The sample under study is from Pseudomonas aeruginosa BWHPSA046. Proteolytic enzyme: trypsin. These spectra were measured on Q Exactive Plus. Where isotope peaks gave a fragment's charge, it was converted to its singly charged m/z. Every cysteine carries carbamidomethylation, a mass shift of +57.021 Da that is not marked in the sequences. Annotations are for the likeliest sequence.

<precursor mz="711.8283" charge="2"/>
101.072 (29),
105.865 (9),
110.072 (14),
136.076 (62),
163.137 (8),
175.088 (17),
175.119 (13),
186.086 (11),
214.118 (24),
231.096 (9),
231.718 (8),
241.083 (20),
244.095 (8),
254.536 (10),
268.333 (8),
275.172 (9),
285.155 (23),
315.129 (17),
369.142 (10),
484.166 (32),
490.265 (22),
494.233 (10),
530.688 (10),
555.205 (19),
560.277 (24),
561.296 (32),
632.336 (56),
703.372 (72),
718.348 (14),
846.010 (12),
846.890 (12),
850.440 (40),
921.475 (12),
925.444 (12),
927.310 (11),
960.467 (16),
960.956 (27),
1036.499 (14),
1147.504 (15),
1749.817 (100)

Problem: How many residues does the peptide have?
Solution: Number of residues: 13.

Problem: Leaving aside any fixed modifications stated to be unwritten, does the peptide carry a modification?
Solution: No modification to report.

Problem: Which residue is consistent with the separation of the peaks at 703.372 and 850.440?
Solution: The residue mass of phenylalanine (F) is 147.068, which matches the gap of 147.068.

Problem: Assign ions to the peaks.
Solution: 101.072 Q immonium | 214.118 internal AAA | 231.096 a(2) | 241.083 b(2)-H2O | 275.172 y(2) | 315.129 internal QDA | 369.142 b(3)-H2O | 484.166 b(4)-H2O | 490.265 y(4) | 555.205 b(5)-H2O | 561.296 y(5) | 632.336 y(6) | 703.372 y(7) | 850.440 y(8) | 921.475 y(9) | 1036.499 y(10)

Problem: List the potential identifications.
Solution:
1. EEQDAFAAASQQK - very strong

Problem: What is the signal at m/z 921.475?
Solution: What appears at m/z 921.475 is y(9), namely the last 9 residues (AFAAASQQK), charge 1+.